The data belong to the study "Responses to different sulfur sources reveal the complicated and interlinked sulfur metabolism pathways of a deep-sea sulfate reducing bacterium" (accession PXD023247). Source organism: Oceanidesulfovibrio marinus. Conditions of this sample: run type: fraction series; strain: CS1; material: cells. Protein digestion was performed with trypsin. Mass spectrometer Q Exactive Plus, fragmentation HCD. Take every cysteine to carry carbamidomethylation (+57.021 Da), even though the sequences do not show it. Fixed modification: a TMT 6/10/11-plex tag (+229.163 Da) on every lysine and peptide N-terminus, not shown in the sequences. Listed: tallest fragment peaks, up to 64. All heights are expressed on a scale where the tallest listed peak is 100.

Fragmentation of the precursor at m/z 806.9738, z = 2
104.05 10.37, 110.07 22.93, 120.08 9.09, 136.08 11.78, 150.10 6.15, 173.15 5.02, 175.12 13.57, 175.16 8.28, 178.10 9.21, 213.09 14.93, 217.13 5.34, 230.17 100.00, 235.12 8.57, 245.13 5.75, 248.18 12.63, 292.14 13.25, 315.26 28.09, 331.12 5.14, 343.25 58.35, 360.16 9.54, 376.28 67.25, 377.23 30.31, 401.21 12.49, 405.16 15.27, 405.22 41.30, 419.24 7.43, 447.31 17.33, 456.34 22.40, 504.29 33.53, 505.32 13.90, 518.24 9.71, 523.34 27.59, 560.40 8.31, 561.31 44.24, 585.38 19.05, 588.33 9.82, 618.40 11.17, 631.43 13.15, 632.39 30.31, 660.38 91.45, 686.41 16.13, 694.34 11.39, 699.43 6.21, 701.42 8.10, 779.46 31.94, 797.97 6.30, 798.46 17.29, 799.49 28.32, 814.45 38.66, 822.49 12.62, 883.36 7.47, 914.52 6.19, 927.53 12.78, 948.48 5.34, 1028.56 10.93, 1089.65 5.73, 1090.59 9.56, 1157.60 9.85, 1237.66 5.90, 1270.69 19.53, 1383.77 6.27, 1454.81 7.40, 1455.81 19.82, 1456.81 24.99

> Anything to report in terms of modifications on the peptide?
No.

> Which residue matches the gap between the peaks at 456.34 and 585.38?
The interval measures 129.04 and matches glutamate (E), residue mass 129.04.

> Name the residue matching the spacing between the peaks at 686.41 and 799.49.
Delta = 113.08; match: leucine or isoleucine (L/I) (residue mass 113.08).

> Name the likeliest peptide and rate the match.
#1 ILENDLYFK (secure, 99%)

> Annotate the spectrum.
376.28 y1 +K, 523.34 y2 +F, 686.41 y3 +Y, 799.49 y4 +L, 914.52 y5 +D, 1028.56 y6 +N, 1157.60 y7 +E, 1270.69 y8 +L, 343.25 b1 +I, 456.34 b2 +L, 585.38 b3 +E, 699.43 b4 +N, 814.45 b5 +D, 927.53 b6 +L, 1090.59 b7 +Y, 1237.66 b8 +F, 315.26 a1, 797.97 parent-H2O²⁺, 798.46 parent-NH3²⁺, 120.08 imm. F, 136.08 imm. Y, 230.17 cleaved tag

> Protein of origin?
Formate dehydrogenase-N subunit alpha (fdnG, A0A6P1ZH23), residues 287 to 295.

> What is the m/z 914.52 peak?
Assignment for m/z 914.52: y5, i.e. the last 5 residues (DLYFK), charge 1+.

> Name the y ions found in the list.
y1, y2, y3, y4, y5, y6, y7 and y8.